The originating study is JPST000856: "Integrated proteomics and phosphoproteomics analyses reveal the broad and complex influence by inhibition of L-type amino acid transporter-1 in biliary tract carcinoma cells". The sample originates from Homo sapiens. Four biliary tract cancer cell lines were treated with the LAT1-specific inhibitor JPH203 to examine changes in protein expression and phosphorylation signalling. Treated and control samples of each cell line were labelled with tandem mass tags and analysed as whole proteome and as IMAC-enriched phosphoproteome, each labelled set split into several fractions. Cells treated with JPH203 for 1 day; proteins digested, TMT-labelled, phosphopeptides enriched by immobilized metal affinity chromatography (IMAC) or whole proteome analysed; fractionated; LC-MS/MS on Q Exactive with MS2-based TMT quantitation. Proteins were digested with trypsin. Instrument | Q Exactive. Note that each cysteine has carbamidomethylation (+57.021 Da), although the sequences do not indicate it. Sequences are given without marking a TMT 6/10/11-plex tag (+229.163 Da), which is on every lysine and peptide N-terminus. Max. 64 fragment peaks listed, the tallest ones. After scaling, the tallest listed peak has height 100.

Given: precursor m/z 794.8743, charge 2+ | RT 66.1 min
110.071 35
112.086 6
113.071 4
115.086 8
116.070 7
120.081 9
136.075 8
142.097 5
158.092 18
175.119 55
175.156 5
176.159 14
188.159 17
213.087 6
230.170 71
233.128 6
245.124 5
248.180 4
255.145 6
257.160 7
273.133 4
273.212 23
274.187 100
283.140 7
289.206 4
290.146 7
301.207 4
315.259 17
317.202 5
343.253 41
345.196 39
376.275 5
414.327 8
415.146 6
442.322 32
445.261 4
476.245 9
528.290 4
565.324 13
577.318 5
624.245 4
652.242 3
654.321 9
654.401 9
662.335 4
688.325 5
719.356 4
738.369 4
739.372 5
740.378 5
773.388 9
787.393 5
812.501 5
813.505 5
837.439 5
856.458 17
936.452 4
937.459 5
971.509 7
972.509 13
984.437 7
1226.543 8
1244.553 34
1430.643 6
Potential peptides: {"DPYGGSEGTFSSR": 0.99}
Mods: only the fixed ones
Cleavages seen: 6 of 12
From protein: MARVEL domain-containing protein 2 (MARVELD2, Q8N4S9)
Residues: 135-147
Species: Homo sapiens
Neutral mass: 1587.734 Da
Residues the ladder does not order: P2-Y3, S6-E7, G8-S12
Ions assigned:
110.071 35 n/a
112.086 6 R-NH3 immonium
113.071 4 n/a
115.086 8 n/a
116.070 7 n/a
120.081 9 F immonium
136.075 8 Y immonium
142.097 5 n/a
158.092 18 y1-NH3
175.119 55 y1
175.156 5 n/a
176.159 14 n/a
188.159 17 n/a
213.087 6 n/a
230.170 71 cleaved tag
233.128 6 n/a
245.124 5 y2-NH3
248.180 4 n/a
255.145 6 n/a
257.160 7 n/a
273.133 4 n/a
273.212 23 n/a
274.187 100 n/a
283.140 7 n/a
289.206 4 n/a
290.146 7 n/a
301.207 4 n/a
315.259 17 n/a
317.202 5 a1
343.253 41 n/a
345.196 39 b1
376.275 5 n/a
414.327 8 n/a
415.146 6 n/a
442.322 32 n/a
445.261 4 n/a
476.245 9 n/a
528.290 4 n/a
565.324 13 n/a
577.318 5 a3
624.245 4 n/a
652.242 3 n/a
654.321 9 y6
654.401 9 n/a
662.335 4 b4
688.325 5 n/a
719.356 4 b5
738.369 4 n/a
739.372 5 n/a
740.378 5 n/a
773.388 9 n/a
787.393 5 n/a
812.501 5 n/a
813.505 5 n/a
837.439 5 n/a
856.458 17 n/a
936.452 4 n/a
937.459 5 n/a
971.509 7 n/a
972.509 13 n/a
984.437 7 y10
1226.543 8 y12-H2O
1244.553 34 y12
1430.643 6 n/a